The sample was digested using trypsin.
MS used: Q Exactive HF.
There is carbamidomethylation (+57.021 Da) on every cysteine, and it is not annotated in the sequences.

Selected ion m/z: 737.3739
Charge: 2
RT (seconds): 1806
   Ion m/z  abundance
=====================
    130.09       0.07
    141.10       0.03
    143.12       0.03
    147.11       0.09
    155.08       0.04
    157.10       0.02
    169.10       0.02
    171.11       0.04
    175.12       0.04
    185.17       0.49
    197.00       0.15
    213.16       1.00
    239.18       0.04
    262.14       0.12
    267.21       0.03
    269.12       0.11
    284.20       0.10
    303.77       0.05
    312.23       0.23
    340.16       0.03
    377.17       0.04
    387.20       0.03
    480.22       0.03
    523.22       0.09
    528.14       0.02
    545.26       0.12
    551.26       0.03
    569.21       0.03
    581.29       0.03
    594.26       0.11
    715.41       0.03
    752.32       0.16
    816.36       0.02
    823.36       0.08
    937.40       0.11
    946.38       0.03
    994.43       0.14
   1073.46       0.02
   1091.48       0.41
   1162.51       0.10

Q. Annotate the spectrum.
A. 130.09 is y1-NH3, 141.10 is int. AP-CO, 143.12 is int. VA-CO, 147.11 is y1, 155.08 is int. PG, 169.10 is int. AP, 171.11 is int. VA, 185.17 is a2, 213.16 is b2, 269.12 is int. PGN, 284.20 is int. LVA, 312.23 is b3, 340.16 is int. APGN, 523.22 is y4, 594.26 is y5, 752.32 is y7, 823.36 is y8, 937.40 is y9, 994.43 is y10, 1073.46 is y11-H2O, 1091.48 is y11, 1162.51 is y12

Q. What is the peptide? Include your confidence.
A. VLVAPGNAGTACSEK
Posterior probability: 0.99
Could also be: none

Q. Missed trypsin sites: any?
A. Missed cleavages: none.

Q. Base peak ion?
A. m/z: 213.16 | Ion: b2 | Description: the first 2 residues (VL), charge 1+